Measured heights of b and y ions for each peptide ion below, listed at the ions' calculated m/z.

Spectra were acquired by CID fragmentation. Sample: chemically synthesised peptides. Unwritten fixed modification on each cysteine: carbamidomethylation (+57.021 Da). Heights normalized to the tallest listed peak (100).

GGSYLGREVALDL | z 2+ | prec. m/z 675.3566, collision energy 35
247.1288   20 [y2]
360.2129   8 [y3]
365.1456   1 [b4]
431.2500   12 [y4]
460.2352   5 [b9++]
478.2296   5 [b5]
495.7538   21 [b10++]
530.3184   6 [y5]
552.2958   80 [b11++]
574.8192   2 [y10++]
609.8093   100 [b12++]
618.3351   2 [y11++]
659.3610   1 [y6]
691.3522   4 [b7]
815.4622   1 [y7]
820.3948   5 [b8]
872.4836   12 [y8]
919.4632   48 [b9]
985.5677   3 [y9]
990.5003   41 [b10]
1103.5844   54 [b11]
1218.6113   2 [b12]

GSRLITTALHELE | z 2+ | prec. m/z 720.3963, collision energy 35
525.8063   26 [b10++]
527.2460   14 [y4]
590.3276   100 [b11++]
628.3777   2 [b6]
640.3301   4 [y5]
646.8697   48 [b12++]
691.8856   1 [y12++]
711.3672   10 [y6]
729.4254   1 [b7]
800.4625   8 [b8]
812.4149   2 [y7]
913.4625   32 [y8]
1050.6055   7 [b10]
1179.6481   1 [b11]

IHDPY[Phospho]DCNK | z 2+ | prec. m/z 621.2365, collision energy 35
232.1186   2 [b4++]
251.1503   47 [b2]
366.1772   44 [b3]
421.1864   12 [y3]
496.1650   1 [y7++]
536.2133   1 [y4]
548.1837   2 [b8++]
564.6945   41 [y8++]
706.2596   2 [b5]
779.2430   2 [y5]
821.2866   11 [b6]
876.2958   100 [y6]
981.3172   4 [b7]
991.3227   94 [y7]
1095.3601   3 [b8]

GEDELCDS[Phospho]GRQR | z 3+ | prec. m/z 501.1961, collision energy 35
175.1190   2 [y1]
187.0713   15 [b2]
258.6537   2 [y4++]
302.0983   4 [b3]
303.1775   1 [y2]
342.1529   2 [y5++]
399.6664   4 [y6++]
431.1409   9 [b4]
459.2786   1 [y3]
479.6817   22 [y7++]
516.3001   1 [y4]
536.2237   20 [y8++]
544.2249   3 [b5]
600.7450   11 [y9++]
658.2585   100 [y10++]
704.2556   1 [b6]
722.7798   1 [y11++]

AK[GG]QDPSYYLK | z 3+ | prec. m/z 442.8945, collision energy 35
147.1128   6 [y1]
157.5948   1 [b2++]
221.6241   3 [b3++]
260.1969   4 [y2]
279.1375   36 [b4++]
293.6654   9 [y4++]
314.1823   27 [b2]
327.6639   8 [b5++]
337.1814   2 [y5++]
371.1799   33 [b6++]
385.7078   100 [y6++]
423.2602   48 [y3]
442.2408   5 [b3]
443.2213   4 [y7++]
452.7116   5 [b7++]
507.2505   19 [y8++]
534.2433   7 [b8++]
557.2678   61 [b4]
586.3235   50 [y4]
590.7853   16 [b9++]
628.3195   2 [y9++]
654.3206   2 [b5]
673.3555   16 [y5]
741.3526   3 [b6]
770.4083   21 [y6]
885.4352   1 [y7]

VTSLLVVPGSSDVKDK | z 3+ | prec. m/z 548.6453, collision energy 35
201.1234   6 [b2]
401.2395   1 [b4]
466.7378   12 [y9++]
514.3235   4 [b5]
516.2720   5 [y10++]
565.8062   20 [y11++]
613.3920   2 [b6]
622.3483   20 [y12++]
678.8903   7 [y13++]
722.4063   100 [y14++]
772.9302   15 [y15++]
778.3941   7 [y7]
932.4683   3 [y9]

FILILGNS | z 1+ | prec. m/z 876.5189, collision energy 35
261.1598   2 [b2]
277.1143   3 [y3]
374.2438   56 [b3]
390.1983   13 [y4]
487.3279   66 [b4]
503.2824   21 [y5]
600.4119   100 [b5]
616.3665   33 [y6]
657.4334   45 [b6]
729.4505   2 [y7]
771.4763   74 [b7]

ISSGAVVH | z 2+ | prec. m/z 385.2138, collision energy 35
156.0768   2 [y1]
201.1234   43 [b2]
255.1452   2 [y2]
285.1557   5 [y6++]
288.1554   1 [b3]
328.6718   1 [y7++]
345.1768   1 [b4]
354.2136   7 [y3]
416.2140   2 [b5]
425.2507   4 [y4]
482.2722   11 [y5]
515.2824   1 [b6]
569.3042   100 [y6]
614.3508   1 [b7]
656.3362   26 [y7]

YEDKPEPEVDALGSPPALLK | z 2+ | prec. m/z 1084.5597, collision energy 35
373.2809   4 [y3]
408.1401   10 [b3]
536.2351   7 [b4]
541.3708   5 [y5]
633.2878   2 [b5]
637.2828   1 [b11++]
638.4236   62 [y6]
703.8981   5 [y14++]
725.4556   10 [y7]
762.3304   29 [b6]
765.8516   2 [b14++]
782.4771   26 [y8]
816.9458   4 [y16++]
859.3832   1 [b7]
862.9043   2 [b16++]
880.9933   54 [y17++]
895.5612   11 [y9]
898.4229   3 [b17++]
938.5068   54 [y18++]
954.9649   6 [b18++]
966.5983   51 [y10]
988.4258   8 [b8]
1003.0280   8 [y19++]
1011.5070   9 [b19++]
1087.4943   1 [b9]
1180.6936   12 [y12]
1202.5211   38 [b10]
1273.5583   6 [b11]
1309.7362   2 [y13]
1386.6423   18 [b12]
1406.7889   78 [y14]
1443.6638   7 [b13]
1530.6958   40 [b14]
1535.8315   4 [y15]
1627.7487   2 [b15]
1632.8843   100 [y16]
1795.8385   3 [b17]
1908.9226   3 [b18]

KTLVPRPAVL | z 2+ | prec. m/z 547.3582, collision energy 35
230.1499   7 [b2]
231.1703   4 [y2]
326.7107   4 [y6++]
343.2340   3 [b3]
376.2449   2 [y7++]
396.7581   9 [b7++]
399.2602   6 [y4]
432.7869   9 [y8++]
442.3024   26 [b4]
481.8109   55 [b9++]
483.3108   7 [y9++]
539.3552   69 [b5]
555.3613   2 [y5]
652.4141   100 [y6]
695.4563   8 [b6]
751.4825   21 [y7]
792.5090   3 [b7]
863.5461   2 [b8]
864.5665   39 [y8]
962.6146   5 [b9]
965.6143   63 [y9]

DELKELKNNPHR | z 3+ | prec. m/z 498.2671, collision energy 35
156.5926   3 [y2++]
175.1190   30 [y1]
205.1190   5 [y3++]
243.6316   3 [b4++]
245.0768   41 [b2]
262.1404   4 [y4++]
308.1529   1 [b5++]
312.1779   12 [y2]
319.1619   16 [y5++]
358.1609   12 [b3]
364.6949   8 [b6++]
383.2094   16 [y6++]
409.2306   100 [y3]
428.7424   9 [b7++]
439.7514   50 [y7++]
485.7638   37 [b8++]
486.2558   62 [b4]
504.2727   14 [y8++]
523.2736   39 [y4]
542.7853   18 [b9++]
568.3202   57 [y9++]
591.3117   7 [b10++]
615.2985   26 [b5]
624.8622   82 [y10++]
637.3165   54 [y5]
659.8411   43 [b11++]
689.3835   3 [y11++]
728.3825   21 [b6]
765.4114   5 [y6]
856.4775   11 [b7]
878.4955   3 [y7]
1007.5381   1 [y8]

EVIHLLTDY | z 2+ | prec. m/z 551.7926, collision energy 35
182.0812   62 [y1]
229.1183   4 [b2]
296.6763   2 [b5++]
297.1081   89 [y2]
381.1951   1 [y6++]
398.1558   100 [y3]
461.2556   19 [b8++]
479.2613   5 [b4]
511.2399   11 [y4]
592.3453   9 [b5]
624.3239   5 [y5]
705.4294   81 [b6]
761.3828   11 [y6]
806.4771   51 [b7]
874.4669   16 [y7]
921.5040   63 [b8]

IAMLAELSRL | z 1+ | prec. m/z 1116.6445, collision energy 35
375.2350   2 [y3]
488.3191   7 [y4]
629.3327   6 [b6]
742.4167   3 [b7]
801.4828   2 [y7]
932.5234   2 [y8]
985.5499   19 [b9]
1003.5605   100 [y9]

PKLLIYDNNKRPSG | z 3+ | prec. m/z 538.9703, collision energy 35
226.1550   8 [b2]
260.1241   2 [y3]
329.6852   2 [y6++]
339.2391   5 [b3]
386.7067   9 [y7++]
416.2252   4 [y4]
444.2201   3 [y8++]
452.3231   5 [b4]
525.7518   4 [y9++]
565.4072   3 [b5]
582.2938   10 [y10++]
600.3428   1 [b10++]
638.8359   18 [y11++]
678.3933   2 [b11++]
695.3779   100 [y12++]
728.4705   1 [b6]
759.4254   17 [y13++]
772.4060   2 [y7]
843.4974   3 [b7]
887.4330   2 [y8]
1050.4963   2 [y9]